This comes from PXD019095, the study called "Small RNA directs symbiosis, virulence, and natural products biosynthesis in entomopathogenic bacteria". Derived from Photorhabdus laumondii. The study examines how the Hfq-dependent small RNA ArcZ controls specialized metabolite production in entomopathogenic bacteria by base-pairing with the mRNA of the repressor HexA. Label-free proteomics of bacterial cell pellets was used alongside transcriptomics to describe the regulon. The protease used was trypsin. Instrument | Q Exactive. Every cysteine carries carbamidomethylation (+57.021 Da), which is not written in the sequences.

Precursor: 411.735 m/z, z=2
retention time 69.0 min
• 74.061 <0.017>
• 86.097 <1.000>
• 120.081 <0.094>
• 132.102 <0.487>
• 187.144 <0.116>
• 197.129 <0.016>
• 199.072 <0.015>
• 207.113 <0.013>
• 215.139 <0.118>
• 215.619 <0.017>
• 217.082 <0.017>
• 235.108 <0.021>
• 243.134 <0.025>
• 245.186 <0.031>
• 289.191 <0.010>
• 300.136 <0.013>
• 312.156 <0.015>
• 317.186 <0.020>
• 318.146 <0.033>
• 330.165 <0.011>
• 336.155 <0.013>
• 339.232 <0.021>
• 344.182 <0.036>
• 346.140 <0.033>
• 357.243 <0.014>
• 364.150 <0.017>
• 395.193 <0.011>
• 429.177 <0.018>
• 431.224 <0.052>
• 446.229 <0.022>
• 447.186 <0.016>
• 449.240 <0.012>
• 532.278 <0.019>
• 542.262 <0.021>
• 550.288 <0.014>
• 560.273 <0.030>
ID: TLESFLL
Conf.: 0.99
Alternatives: -
Calculated monoisotopic mass: 821.4535 Da
Share of listed intensity explained: 87%
Cleavages seen: 4 of 6
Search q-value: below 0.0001
From protein: DNA-binding protein (GPY51_17440, A0A6L9JMI1)
Protein positions: 128-134
Species: Photorhabdus laumondii
Assignments: 74.061 is a1, 86.097 is imm L/I, 120.081 is imm F, 132.102 is y1, 187.144 is a2, 197.129 is b2-H2O, 199.072 is int. ES-H2O, 207.113 is int. SF-CO, 215.139 is b2, 217.082 is int. ES, 235.108 is int. SF, 243.134 is int. LE, 245.186 is y2, 312.156 is int. LES-H2O, 330.165 is int. LES, 344.182 is b3, 346.140 is int. ESF-H2O, 364.150 is int. ESF, 560.273 is b5-H2O